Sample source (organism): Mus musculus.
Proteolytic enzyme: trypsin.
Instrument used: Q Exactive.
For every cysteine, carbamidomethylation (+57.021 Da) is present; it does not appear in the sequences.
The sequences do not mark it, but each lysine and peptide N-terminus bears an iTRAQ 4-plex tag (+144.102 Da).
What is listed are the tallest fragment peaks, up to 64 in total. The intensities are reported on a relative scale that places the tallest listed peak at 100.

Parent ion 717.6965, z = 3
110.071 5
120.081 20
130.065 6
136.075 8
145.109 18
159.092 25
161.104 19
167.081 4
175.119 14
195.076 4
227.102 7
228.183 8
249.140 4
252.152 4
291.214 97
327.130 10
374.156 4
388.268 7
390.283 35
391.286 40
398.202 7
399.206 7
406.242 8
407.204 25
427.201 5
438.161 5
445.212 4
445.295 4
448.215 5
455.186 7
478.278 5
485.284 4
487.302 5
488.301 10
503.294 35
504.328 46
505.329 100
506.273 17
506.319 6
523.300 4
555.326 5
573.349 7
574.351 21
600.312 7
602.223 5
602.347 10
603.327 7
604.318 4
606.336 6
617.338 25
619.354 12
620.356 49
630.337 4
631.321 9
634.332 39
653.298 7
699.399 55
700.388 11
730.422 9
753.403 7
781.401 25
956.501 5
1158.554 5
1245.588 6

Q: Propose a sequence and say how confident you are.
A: FDVQFPENNWINPDK
Assignment confidence: 99%

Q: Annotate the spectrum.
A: y1+ 291.214; y2+ 406.242; y3+ 503.294; y3++ 252.152; y4+ 617.338; y5+ 730.422; b2+ 407.204; b3+ 506.273; b4+ 634.332; b5+ 781.401; y3-H2O+ 485.284; y4-NH3+ 600.312; a3+ 478.278; a4+ 606.336; a5+ 753.403; internal-NPD 327.130; internal-PENN 455.186; F immonium 120.081; W immonium 159.092; whole tag 145.109

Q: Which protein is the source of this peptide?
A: DnaJ homolog subfamily A member 2 (Dnaja2, Q9QYJ0), residues 333 to 347.